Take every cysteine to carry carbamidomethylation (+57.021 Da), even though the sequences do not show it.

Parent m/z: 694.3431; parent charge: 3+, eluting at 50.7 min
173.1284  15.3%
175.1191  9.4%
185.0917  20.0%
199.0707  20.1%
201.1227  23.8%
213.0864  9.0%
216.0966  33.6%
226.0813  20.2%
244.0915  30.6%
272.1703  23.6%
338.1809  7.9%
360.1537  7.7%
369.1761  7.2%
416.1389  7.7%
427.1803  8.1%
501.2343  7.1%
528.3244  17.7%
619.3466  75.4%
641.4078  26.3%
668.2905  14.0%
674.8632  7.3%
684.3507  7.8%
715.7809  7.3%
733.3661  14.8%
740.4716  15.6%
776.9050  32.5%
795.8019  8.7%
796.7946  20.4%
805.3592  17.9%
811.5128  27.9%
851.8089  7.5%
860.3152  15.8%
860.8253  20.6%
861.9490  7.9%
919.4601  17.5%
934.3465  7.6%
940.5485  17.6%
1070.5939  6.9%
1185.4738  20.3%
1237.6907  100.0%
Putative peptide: NEN(+0.98)GIDAEPAEEAVIQKPR, probability 0.99
Mass error: +0.1 ppm
Share of listed intensity explained: 63%
Backbone bonds with an ion: 12 of 18
Source protein: Transmembrane protein 237 (TMEM237, Q96Q45)
Stretches of unproven order: N1-E2, D6-E8, P9-E11, Q16-K17
Identified fragments: y11 at 1237.6907; y11^2+ at 619.3466; a2 at 216.0966; y14^2+ at 776.9050; b2 at 244.0915; y7 at 811.5128; y5 at 641.4078; y2 at 272.1703; b2-18 at 226.0813; y4 at 528.3244; y8 at 940.5485; y17^2+ at 919.4601; y6 at 740.4716; y1 at 175.1191; EPAE internal at 427.1803; y16^2+ at 861.9490; b4 at 416.1389; y12-18^2+ at 674.8632; AEPA internal at 369.1761

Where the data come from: Source species: Homo sapiens. Sample details: strain: K562; treatment: none (nuclear proteome); extract: nuclear extract, FASP digest; method: label-free, SAX fractionation; fraction: SAX pH 4. Cleavage enzyme: trypsin. Acquired with HCD fragmentation.